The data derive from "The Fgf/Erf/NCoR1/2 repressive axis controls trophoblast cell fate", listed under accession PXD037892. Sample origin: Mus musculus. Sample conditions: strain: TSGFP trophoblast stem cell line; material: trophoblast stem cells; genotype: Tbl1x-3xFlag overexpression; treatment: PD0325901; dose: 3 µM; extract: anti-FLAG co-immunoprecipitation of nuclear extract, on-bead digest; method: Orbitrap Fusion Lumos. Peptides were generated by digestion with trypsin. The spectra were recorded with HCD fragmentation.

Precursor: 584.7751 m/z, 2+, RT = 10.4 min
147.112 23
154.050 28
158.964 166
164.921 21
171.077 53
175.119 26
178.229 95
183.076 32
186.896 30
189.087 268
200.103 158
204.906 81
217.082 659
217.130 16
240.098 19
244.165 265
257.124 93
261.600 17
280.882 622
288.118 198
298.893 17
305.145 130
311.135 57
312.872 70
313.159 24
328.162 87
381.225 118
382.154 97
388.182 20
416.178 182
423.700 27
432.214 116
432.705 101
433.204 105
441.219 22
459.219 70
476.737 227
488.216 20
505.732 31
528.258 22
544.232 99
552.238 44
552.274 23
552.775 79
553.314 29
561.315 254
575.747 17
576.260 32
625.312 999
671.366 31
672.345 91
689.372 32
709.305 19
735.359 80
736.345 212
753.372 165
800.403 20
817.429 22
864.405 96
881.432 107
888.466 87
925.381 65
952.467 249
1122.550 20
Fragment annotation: y1 (147.112), y2 (244.165), y3 (381.225), y4 (528.258), y5 (625.312), y5 2+ (313.159), y6 (753.372), y7 (881.432), y7 2+ (441.219), y8 (952.467), y8 2+ (476.737), b2 (217.082), b3 (288.118), b4 (416.178), b5 (544.232), b8 (925.381), y5-CH4SO (561.315), y6-CH4SO (689.372), y6-NH3 (736.345), y7-CH4SO (817.429), y7-NH3 (864.405), y7-NH3 2+ (432.705), y8-CH4SO (888.466), a2 (189.087), a4 (388.182), precursor-CH4SO 2+ (552.775), precursor-NH3 2+ (576.260), int(AQ) (200.103), int(QQ) (257.124), int(AQQ) (328.162), int(PM[+15.9949]H) (382.154), y7-NH3 2+ iso1 (433.204)
Plausible peptides: {"SEAQQPM[+15.9949]HPK": 0.99}
Modifications: oxidation on M7
Formula: C48H77N15O17S
Matched intensity: 71%
Bonds covered: 8 of 9
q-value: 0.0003
Protein: LIM domain and actin-binding protein 1 (Lima1, Q9ERG0)
Neutral mass: 1167.536 Da
Order not shown by the fragments: S1-E2